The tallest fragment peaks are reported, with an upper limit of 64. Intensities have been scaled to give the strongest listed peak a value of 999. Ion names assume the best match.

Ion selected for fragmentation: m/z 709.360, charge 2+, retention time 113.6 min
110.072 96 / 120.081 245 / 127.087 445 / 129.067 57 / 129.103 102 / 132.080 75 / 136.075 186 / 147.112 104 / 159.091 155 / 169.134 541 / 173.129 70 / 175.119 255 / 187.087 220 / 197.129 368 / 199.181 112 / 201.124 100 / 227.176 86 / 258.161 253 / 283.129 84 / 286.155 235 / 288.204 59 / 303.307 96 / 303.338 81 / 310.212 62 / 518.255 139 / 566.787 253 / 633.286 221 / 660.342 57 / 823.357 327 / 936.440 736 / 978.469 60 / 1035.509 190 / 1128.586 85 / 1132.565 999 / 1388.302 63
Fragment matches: 175.119: y1, 518.255: y4, 633.286: y5, 823.357: y6, 936.440: y7, 1035.509: y8, 1132.565: y9, 566.787: y9^2, 286.155: b2, 1128.586: b9, 258.161: a2, 169.134: int(PV-CO), 197.129: int(PV), 310.212: int(PVL), 159.091: imm(W)
Interpretation: VWPVLW(kyn)DEVDR
Estimated probability: 90%
Modifications: oxidation to kynurenine on W6; Chemical formula: C66H96N16O19; Calculated mass: 1416.7038 Da; Cleavages seen: 8 of 10; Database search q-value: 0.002; Measured neutral mass: 1416.705 Da

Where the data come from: The peptides come from proteins digested with trypsin. Note that fragmentation was by HCD.